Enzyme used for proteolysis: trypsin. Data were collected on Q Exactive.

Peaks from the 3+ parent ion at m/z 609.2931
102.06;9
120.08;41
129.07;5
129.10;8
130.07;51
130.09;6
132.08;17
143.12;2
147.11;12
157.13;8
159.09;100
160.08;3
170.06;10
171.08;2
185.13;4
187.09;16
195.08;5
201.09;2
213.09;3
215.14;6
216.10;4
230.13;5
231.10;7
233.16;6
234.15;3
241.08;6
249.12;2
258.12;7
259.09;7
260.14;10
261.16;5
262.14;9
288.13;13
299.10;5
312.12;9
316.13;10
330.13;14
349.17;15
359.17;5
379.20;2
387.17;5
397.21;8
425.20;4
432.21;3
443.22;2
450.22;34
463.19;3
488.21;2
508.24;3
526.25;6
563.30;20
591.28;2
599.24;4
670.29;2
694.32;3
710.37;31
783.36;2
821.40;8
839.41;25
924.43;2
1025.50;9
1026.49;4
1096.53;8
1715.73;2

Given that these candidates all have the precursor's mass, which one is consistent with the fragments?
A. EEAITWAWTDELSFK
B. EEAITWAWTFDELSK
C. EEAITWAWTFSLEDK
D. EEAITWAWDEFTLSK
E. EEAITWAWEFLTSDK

Choose E, EEAITWAWEFLTSDK. Compare the matched b and y ions: 7 for A, 8 for B, 8 for C, 8 for D and 12 for E.

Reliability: 99%
Identified fragments: 147.11 is y1 +K, 262.14 is y2 +D, 349.17 is y3 +S, 450.22 is y4 +T, 563.30 is y5 +L, 710.37 is y6 +F, 839.41 is y7 +E, 1025.50 is y8 +W, 1096.53 is y9 +A, 259.09 is b2 +EE, 330.13 is b3 +A, 443.22 is b4 +I, 129.10 is y1-H2O, 130.09 is y1-NH3, 432.21 is y4-H2O, 821.40 is y7-H2O, 241.08 is b2-H2O, 312.12 is b3-H2O, 425.20 is b4-H2O, 526.25 is b5-H2O, 783.36 is b7-H2O, 102.06 is a1, 231.10 is a2, 157.13 is internal-AI-CO, 185.13 is internal-AI, 201.09 is internal-EA, 215.14 is internal-IT, 230.13 is internal-WA-CO, 233.16 is internal-FL-CO, 258.12 is internal-WA, 260.14 is internal-TW-CO, 261.16 is internal-FL, 288.13 is internal-TW, 316.13 is internal-WE, 359.17 is internal-TWA, 387.17 is internal-AWE, 120.08 is imm(F), 159.09 is imm(W)